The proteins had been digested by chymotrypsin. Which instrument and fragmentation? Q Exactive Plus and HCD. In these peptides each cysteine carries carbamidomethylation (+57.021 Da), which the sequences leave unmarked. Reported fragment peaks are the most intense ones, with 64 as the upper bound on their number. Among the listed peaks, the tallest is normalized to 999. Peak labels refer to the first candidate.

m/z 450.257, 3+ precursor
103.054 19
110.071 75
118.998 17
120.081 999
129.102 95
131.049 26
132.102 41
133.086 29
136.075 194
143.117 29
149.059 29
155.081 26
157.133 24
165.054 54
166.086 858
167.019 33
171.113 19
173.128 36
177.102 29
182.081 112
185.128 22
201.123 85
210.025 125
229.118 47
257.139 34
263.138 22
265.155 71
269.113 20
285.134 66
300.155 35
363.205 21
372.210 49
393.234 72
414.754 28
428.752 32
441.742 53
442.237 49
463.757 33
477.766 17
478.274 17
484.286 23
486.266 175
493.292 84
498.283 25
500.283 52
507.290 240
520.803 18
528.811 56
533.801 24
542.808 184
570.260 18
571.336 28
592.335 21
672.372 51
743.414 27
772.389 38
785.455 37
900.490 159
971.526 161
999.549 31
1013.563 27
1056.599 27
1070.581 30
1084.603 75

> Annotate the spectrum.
{"immonium F": 120.081, "internal AV-CO": 143.117, "internal AL-CO": 157.133, "y1": 166.086, "internal AV": 171.113, "internal AL": 185.128, "internal LD-CO": 201.123, "internal LD": 229.118, "y2": 265.155, "internal ALD": 300.155, "b7^2+": 393.234, "b8-H2O^2+": 441.742, "b8-NH3^2+": 442.237, "b9-H2O^2+": 498.283, "b9^2+": 507.290, "b10-H2O^2+": 533.801, "b10^2+": 542.808, "b11^2+": 592.335, "b6": 672.372, "b7": 785.455, "b8": 900.490, "b9": 1013.563, "b10": 1084.603}

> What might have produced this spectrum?
KSRQTALDIAVF, 0.99